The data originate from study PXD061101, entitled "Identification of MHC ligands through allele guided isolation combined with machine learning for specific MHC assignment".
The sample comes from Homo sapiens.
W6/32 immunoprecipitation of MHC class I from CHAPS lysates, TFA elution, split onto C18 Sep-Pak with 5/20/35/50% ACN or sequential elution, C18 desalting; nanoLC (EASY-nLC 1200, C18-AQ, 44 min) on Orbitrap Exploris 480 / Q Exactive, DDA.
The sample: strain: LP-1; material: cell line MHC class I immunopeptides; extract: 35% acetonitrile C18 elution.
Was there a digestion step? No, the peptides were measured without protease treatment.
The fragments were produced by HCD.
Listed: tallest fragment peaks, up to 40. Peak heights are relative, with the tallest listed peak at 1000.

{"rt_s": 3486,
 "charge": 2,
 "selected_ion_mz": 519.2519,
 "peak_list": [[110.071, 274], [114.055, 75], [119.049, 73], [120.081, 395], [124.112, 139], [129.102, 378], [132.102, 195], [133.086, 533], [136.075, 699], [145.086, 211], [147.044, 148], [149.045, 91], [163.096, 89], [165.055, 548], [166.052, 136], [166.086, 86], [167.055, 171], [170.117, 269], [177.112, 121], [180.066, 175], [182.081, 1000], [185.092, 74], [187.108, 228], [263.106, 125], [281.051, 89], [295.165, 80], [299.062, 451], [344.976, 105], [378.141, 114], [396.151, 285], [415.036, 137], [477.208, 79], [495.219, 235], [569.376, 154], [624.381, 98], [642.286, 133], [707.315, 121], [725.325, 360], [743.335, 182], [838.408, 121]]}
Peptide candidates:
- EEHVFTLY | 0.99
Mods: none
Molecular formula: C49H68N10O15
Precursor mass error: +2.6 ppm
Share of listed intensity explained: 44%
Bond coverage: 5 of 7
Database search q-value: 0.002
Protein: Transcription elongation factor A N-terminal and central domain-containing protein (TCEANC, Q8N8B7)
Organism: Homo sapiens
Fragment matches: 110.07 is imm H; 120.08 is imm F; 136.08 is imm Y; 182.08 is y1; 295.17 is y2; 378.14 is b3-H2O; 396.15 is b3; 477.21 is b4-H2O; 495.22 is b4; 642.29 is b5; 725.33 is b6-H2O; 743.34 is b6; 838.41 is b7-H2O